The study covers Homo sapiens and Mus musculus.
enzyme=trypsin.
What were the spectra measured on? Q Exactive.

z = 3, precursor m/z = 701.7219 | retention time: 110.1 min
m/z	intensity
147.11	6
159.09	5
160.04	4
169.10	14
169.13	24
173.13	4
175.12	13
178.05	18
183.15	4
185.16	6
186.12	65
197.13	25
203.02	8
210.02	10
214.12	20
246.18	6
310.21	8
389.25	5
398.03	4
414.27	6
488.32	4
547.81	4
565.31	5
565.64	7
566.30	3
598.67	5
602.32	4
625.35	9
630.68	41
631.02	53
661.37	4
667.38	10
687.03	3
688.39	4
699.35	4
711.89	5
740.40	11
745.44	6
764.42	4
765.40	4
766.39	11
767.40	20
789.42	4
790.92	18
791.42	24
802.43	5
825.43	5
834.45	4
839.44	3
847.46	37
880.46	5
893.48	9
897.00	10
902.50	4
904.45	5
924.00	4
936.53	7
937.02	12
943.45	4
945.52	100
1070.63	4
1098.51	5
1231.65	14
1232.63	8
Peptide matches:
  NVPVITGSKDLQNVNITLR and a sodium ion in place of a proton (+21.982 Da), position not fixed by the fragments, 0.90
Measured neutral mass: 2102.144 Da
Annotation: {"y17^2+": 945.52, "a2": 186.12, "y17^3+ 13C": 631.02, "y17^3+": 630.68, "y15^2+": 847.46, "int(VP)": 197.13, "int(VP-CO)": 169.13, "y14^2+ 13C": 791.42, "b2": 214.12, "y14^2+": 790.92, "y1": 175.12, "y17-H2O^2+ 13C": 937.02, "y13^2+": 740.40, "y16^2+": 897.00, "int(PVI)": 310.21, "y17-H2O^2+": 936.53, "y12^2+": 711.89, "y3": 389.25, "y9": 1070.63}